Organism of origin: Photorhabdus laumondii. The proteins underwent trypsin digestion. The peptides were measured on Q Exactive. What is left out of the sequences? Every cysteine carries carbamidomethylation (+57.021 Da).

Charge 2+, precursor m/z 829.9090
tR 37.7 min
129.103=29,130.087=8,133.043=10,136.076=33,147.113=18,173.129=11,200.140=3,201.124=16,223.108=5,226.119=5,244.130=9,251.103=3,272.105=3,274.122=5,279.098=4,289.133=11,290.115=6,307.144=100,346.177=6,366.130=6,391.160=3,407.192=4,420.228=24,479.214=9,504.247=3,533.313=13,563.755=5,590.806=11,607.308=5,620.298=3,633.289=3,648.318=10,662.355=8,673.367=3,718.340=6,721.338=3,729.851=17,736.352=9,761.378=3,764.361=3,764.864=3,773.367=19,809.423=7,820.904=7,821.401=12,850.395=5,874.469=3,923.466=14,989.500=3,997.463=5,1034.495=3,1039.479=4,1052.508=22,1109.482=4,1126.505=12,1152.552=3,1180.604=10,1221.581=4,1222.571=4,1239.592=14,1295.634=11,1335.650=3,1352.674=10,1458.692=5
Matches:
1) LSYDKENFELICK (almost certain, 99%)
Mods: only the fixed ones | Calculated mass: 1657.8022 Da | Precursor error: +0.8 ppm | Matched intensity: 95% | Protein match: UPF0434 protein plu1633 (plu1633, Q7N6C3) | Location: 18-30 | Protein's organism: Photorhabdus laumondii
Peak annotations:
* 307.144 = y(2)
* 136.076 = immonium Y
* 129.103 = y(1)-H2O
* 420.228 = y(3)
* 1052.508 = y(8)
* 773.367 = y(12)++
* 147.113 = y(1)
* 729.851 = y(11)++
* 201.124 = b(2)
* 923.466 = y(7)
* 1239.592 = b(10)
* 533.313 = y(4)
* 1126.505 = b(9)
* 821.401 = precursor-NH3++
* 1295.634 = y(10)
* 289.133 = y(2)-H2O
* 173.129 = a(2)
* 590.806 = y(9)++
* 133.043 = immonium C(cam)
* 648.318 = y(10)++
* 1180.604 = y(9)
* 1352.674 = b(11)
* 244.130 = int(DK)
* 479.214 = b(4)
* 736.352 = b(6)
* 130.087 = y(1)-NH3
* 662.355 = y(5)
* 820.904 = precursor-H2O++
* 809.423 = y(6)
* 346.177 = b(3)-H2O
* 366.130 = int(SYD)
* 290.115 = y(2)-NH3
* 718.340 = b(6)-H2O
* 850.395 = b(7)
* 223.108 = int(SY-CO)
* 563.755 = b(9)++
* 274.122 = int(IC)
* 997.463 = b(8)
* 607.308 = b(5)
* 1458.692 = y(11)
* 279.098 = int(YD)
* 1222.571 = b(10)-NH3
* 407.192 = int(YDK)
* 1221.581 = b(10)-H2O
* 1109.482 = b(9)-NH3
* 1034.495 = y(8)-H2O
* 764.864 = y(12)-H2O++ M+1
* 391.160 = int(ENF)
* 251.103 = int(SY)
* 1335.650 = b(11)-NH3
* 504.247 = int(NFEL)
* 620.298 = b(10)++
* 764.361 = y(12)-H2O++
* 721.338 = y(11)-NH3++